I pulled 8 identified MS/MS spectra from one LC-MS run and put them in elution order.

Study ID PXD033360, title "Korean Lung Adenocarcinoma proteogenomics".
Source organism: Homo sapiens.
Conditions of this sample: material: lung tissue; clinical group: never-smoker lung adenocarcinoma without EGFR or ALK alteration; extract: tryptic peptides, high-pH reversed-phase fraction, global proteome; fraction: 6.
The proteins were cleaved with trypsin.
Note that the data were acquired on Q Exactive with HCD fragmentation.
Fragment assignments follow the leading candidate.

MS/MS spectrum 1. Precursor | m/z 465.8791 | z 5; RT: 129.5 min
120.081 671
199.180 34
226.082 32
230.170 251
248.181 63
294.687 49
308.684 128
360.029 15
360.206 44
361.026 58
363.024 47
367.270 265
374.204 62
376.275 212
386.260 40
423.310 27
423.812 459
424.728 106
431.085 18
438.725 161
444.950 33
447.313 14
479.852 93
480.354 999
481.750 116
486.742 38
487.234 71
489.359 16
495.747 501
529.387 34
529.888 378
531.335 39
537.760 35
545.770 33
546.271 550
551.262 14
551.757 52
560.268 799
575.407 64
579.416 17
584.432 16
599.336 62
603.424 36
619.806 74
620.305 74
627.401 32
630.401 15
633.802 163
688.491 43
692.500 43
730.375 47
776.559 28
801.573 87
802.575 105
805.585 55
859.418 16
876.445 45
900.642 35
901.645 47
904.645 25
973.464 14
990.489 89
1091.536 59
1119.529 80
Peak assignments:
120.081,imm. F
230.170,tag ion
308.684,b3^2+
367.270,y2^2+
374.204,b4^2+
376.275,y1
423.812,y3^2+
438.725,b5^2+
480.354,y4^2+
486.742,b6-H2O^2+
487.234,b6-NH3^2+
495.747,b6^2+
529.888,y5^2+
551.262,b7-H2O^2+
551.757,b7-NH3^2+
560.268,b7^2+
584.432,int. LIK[TMT6plex]
599.336,b3-NH3
603.424,y6^2+
633.802,b8^2+
730.375,b4-NH3
859.418,b5-NH3
876.445,b5
973.464,b6-NH3
990.489,b6
1091.536,a7
1119.529,b7
Suggested sequence: [TMT6plex]-RTEMENEFVLIK[TMT6plex]K[TMT6plex] via the M+1 peak
P(correct): 99%
Modifications: a TMT 6/10/11-plex tag on the N-terminus, a TMT 6/10/11-plex tag on K12 and a TMT 6/10/11-plex tag on K13 | Backbone bonds with an ion: 10 of 12 | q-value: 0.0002

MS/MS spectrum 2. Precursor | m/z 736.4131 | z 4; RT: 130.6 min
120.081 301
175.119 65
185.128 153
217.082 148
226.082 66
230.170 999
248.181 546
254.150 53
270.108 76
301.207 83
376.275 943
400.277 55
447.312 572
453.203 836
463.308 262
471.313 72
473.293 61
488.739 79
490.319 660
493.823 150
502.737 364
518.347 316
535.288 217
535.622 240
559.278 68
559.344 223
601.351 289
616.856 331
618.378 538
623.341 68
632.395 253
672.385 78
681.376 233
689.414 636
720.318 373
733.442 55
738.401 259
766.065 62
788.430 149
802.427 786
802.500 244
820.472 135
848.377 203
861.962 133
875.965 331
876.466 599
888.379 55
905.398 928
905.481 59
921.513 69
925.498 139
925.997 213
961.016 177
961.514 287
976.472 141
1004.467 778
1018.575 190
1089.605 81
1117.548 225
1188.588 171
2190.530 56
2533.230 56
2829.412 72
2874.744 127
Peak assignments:
120.081,imm. F
230.170,tag ion
301.207,b1
376.275,y1
400.277,b2
447.312,y2
471.313,b3
493.823,b6^2+
518.347,y3
559.344,b7^2+
616.856,b8^2+
632.395,y4
681.376,b9^2+
733.442,y5
738.401,b10^2+
802.427,b11^2+
820.472,y6
875.965,b12^2+
876.466,b12^2+ isotope
921.513,y7
925.498,b13^2+
925.997,b13^2+ isotope
961.016,b14^2+
961.514,b14^2+ isotope
Suggested sequence: [TMT6plex]-AVATGK[TMT6plex]MDENQFVAVTSTNAAK[TMT6plex] via the M+2 peak
P(correct): 90%
Modifications: a TMT 6/10/11-plex tag on the N-terminus, a TMT 6/10/11-plex tag on K6 and a TMT 6/10/11-plex tag on K22 | Backbone bonds with an ion: 19 of 21 | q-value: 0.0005

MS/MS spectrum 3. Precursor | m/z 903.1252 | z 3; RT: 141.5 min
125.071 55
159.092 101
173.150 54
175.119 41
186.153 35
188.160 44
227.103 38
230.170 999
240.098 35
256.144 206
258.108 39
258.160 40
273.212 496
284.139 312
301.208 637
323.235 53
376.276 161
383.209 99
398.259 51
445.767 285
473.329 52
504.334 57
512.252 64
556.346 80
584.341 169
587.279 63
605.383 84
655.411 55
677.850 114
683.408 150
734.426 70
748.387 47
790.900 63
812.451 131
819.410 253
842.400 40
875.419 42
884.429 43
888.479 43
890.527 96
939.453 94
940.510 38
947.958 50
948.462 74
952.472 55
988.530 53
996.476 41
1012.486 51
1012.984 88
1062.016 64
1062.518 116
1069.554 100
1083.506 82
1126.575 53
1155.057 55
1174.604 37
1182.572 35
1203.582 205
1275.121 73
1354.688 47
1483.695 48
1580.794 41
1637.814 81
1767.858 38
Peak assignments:
159.092,imm. W
227.103,int. PE
230.170,tag ion
240.098,int. EQ-H2O
256.144,int. PW-CO
258.108,int. EQ
273.212,a1
284.139,int. PW
301.208,b1
376.276,y1
383.209,int. PWV
398.259,b2
445.767,y5^2+
504.334,y2
512.252,int. PWVE
556.346,a3
584.341,b3
605.383,y3
655.411,a4
677.850,y8^2+
683.408,b4
734.426,y4
790.900,y10^2+
812.451,b5
819.410,y11^2+
875.419,y12-NH3^2+
890.527,y5
939.453,y13-NH3^2+
940.510,b6
947.958,y13^2+
948.462,y13^2+ isotope
988.530,y6-NH3
1012.486,y14^2+
1012.984,y14^2+ isotope
1062.016,y15^2+
1062.518,y15^2+ isotope
1069.554,b7
1126.575,b8
1155.057,y16^2+
1174.604,y7-NH3
1203.582,y17^2+
1354.688,y8
1580.794,y10
1637.814,y11
Suggested sequence: [TMT6plex]-APWVEQEGPEYWDRETQK[TMT6plex] via the M+1 peak
P(correct): 99%
Modifications: a TMT 6/10/11-plex tag on the N-terminus and a TMT 6/10/11-plex tag on K18 | Backbone bonds with an ion: 14 of 17 | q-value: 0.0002

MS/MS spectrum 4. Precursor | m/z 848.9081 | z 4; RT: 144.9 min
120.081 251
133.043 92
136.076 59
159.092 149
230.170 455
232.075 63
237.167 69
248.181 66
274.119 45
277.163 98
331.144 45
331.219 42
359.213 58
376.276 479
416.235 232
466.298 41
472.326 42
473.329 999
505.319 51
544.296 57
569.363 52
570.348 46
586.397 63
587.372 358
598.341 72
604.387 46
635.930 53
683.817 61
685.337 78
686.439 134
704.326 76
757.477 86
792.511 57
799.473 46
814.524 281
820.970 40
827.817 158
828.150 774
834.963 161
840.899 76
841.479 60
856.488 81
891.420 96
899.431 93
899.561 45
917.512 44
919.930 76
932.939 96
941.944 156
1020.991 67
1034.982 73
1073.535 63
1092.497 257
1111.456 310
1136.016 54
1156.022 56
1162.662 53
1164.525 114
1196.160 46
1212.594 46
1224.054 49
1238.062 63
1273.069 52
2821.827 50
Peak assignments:
120.081,imm. F
133.043,imm. C(cam)
136.076,imm. Y
159.092,imm. W
230.170,tag ion
232.075,int. C[Carbamidomethyl]A
237.167,y2^2+
331.144,int. C[Carbamidomethyl]AV
376.276,y1
416.235,b2
473.329,y2
544.296,b3
569.363,y3-H2O
570.348,y3-NH3
587.372,y3
683.817,b9^2+
686.439,y4
704.326,b4
757.477,y5
840.899,b12^2+
891.420,b13^2+
917.512,y6
932.939,b14-H2O^2+
941.944,b14^2+
1034.982,b15^2+
1092.497,b16^2+
1111.456,b7
1136.016,b17^2+
1164.525,b18^2+
1238.062,b19^2+
Suggested sequence: [TMT6plex]-ADQC[Carbamidomethyl]YEDVRVSQTTWDSGFC[Carbamidomethyl]AVNPK[TMT6plex] via the M+1 peak
P(correct): 99%
Modifications: a TMT 6/10/11-plex tag on the N-terminus, carbamidomethylation on C4, carbamidomethylation on C20 and a TMT 6/10/11-plex tag on K25 | Backbone bonds with an ion: 18 of 24 | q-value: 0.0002

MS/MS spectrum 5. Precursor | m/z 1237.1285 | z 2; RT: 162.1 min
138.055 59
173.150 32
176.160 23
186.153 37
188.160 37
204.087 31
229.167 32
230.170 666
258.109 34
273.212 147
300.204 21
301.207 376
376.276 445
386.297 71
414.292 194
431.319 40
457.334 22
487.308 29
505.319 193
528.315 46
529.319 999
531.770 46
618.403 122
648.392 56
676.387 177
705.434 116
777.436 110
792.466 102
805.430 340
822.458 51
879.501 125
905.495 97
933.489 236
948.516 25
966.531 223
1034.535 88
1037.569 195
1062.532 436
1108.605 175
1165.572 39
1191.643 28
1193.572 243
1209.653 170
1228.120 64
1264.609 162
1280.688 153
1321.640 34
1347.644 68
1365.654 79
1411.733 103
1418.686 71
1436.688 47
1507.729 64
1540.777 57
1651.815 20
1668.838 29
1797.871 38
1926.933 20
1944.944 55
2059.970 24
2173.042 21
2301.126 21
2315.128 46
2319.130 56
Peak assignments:
230.170,tag ion
258.109,int. EQ
273.212,a1
301.207,b1
376.276,y1
386.297,a2
414.292,b2
487.308,y2-H2O
505.319,y2
529.319,b3
618.403,y3
648.392,a4
676.387,b4
705.434,y4
777.436,a5
792.466,y5
805.430,b5
879.501,y6
905.495,a6
933.489,b6
948.516,y7-H2O
966.531,y7
1034.535,a7
1037.569,y8
1062.532,b7
1108.605,y9
1165.572,a8
1191.643,y10-H2O
1193.572,b8
1209.653,y10
1228.120,precursor-H2O^2+
1264.609,b9
1280.688,y11
1347.644,b10-H2O
1365.654,b10
1411.733,y12
1418.686,b11-H2O
1436.688,b11
1507.729,b12
1540.777,y13
1651.815,y14-NH3
1668.838,y14
1797.871,y15
1926.933,y16-H2O
1944.944,y16
2059.970,y17
2173.042,y18
Suggested sequence: [TMT6plex]-ALDFEQEMATAASSSSLEK[TMT6plex]
P(correct): 99%
Modifications: a TMT 6/10/11-plex tag on the N-terminus and a TMT 6/10/11-plex tag on K19 | Precursor error: -1.4 ppm | Backbone bonds with an ion: 18 of 18 | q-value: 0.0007

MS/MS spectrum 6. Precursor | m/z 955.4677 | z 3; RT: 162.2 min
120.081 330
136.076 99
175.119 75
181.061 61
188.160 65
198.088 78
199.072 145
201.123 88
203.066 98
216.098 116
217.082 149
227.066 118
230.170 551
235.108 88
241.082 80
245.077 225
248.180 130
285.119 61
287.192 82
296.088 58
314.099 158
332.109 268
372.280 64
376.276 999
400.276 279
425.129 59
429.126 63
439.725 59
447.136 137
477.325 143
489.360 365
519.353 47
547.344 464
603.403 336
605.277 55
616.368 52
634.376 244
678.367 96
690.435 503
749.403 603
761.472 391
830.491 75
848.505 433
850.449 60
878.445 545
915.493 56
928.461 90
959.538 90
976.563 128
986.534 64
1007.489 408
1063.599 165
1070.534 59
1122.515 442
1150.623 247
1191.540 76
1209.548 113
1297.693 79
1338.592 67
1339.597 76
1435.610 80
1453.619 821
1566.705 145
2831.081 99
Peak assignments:
120.081,imm. F
198.088,int. SQ-H2O
199.072,int. SE-H2O
203.066,int. SD
216.098,int. SQ
217.082,int. SE
227.066,int. DE-H2O
230.170,tag ion
235.108,int. FS
245.077,int. DE
287.192,b1
314.099,int. SDE-H2O
332.109,int. SDE
372.280,a2
376.276,y1
400.276,b2
447.136,int. DSED
489.360,y2
519.353,a3
547.344,b3
603.403,y3
616.368,b4-H2O
634.376,b4
690.435,y4
749.403,b5
761.472,y5
830.491,y6-H2O
848.505,y6
850.449,a6
878.445,b6
959.538,y7-NH3
976.563,y7
1007.489,b7
1063.599,y8
1122.515,b8
1150.623,y9
1191.540,b9-H2O
1209.548,b9
1297.693,y10
1338.592,b10
1339.597,b10 isotope
1435.610,b11-H2O
1453.619,b11
1566.705,b12
Suggested sequence: [TMT6plex]-GLFSDEEDSEDLFSSQSASNLK[TMT6plex] via the M+1 peak
P(correct): 99%
Modifications: a TMT 6/10/11-plex tag on the N-terminus and a TMT 6/10/11-plex tag on K22 | Backbone bonds with an ion: 21 of 21 | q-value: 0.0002

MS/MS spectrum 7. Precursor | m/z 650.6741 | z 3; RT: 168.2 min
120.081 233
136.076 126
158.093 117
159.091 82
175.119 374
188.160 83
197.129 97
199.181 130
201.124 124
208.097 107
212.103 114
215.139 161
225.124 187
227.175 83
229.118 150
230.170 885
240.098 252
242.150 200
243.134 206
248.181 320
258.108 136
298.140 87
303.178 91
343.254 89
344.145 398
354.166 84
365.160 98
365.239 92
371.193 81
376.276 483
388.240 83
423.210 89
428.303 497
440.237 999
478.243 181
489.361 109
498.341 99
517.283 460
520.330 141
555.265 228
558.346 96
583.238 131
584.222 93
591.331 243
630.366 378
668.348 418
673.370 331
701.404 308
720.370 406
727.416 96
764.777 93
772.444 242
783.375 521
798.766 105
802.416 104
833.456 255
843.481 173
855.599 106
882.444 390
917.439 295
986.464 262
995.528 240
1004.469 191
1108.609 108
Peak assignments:
158.093,y1-NH3
175.119,y1
230.170,tag ion
365.160,y3
478.243,y4
517.283,y9^2+
558.346,b4
591.331,y5
673.370,b5
720.370,y6
802.416,b6
833.456,y7
917.439,b7
986.464,b8-H2O
1004.469,b8
Suggested sequence: [TMT6plex]-GLGTDEDSLIEIICSR
P(correct): 99%
Modifications: a TMT 6/10/11-plex tag on the N-terminus | Precursor error: +1.3 ppm | Backbone bonds with an ion: 11 of 15 | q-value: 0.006

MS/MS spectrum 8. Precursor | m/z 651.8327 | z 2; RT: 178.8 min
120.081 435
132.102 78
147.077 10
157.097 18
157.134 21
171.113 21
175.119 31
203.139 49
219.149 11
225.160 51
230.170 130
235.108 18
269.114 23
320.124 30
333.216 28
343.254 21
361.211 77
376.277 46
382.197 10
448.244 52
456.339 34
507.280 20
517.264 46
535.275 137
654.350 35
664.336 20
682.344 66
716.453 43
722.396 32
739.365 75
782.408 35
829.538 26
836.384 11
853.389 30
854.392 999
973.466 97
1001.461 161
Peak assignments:
120.081,imm. F
132.102,y1
171.113,int. VA
203.139,y2
230.170,tag ion
235.108,int. SF
320.124,int. FGD
333.216,a1
361.211,b1
448.244,b2
507.280,a3
517.264,b3-H2O
535.275,b3
654.350,a4
664.336,b4-H2O
682.344,b4
739.365,b5
836.384,b6-H2O
854.392,b6
973.466,a7
1001.461,b7
Suggested sequence: [TMT6plex]-MSSFGDFVAL
P(correct): 99%
Modifications: a TMT 6/10/11-plex tag on the N-terminus | Precursor error: -1.5 ppm | Backbone bonds with an ion: 9 of 9 | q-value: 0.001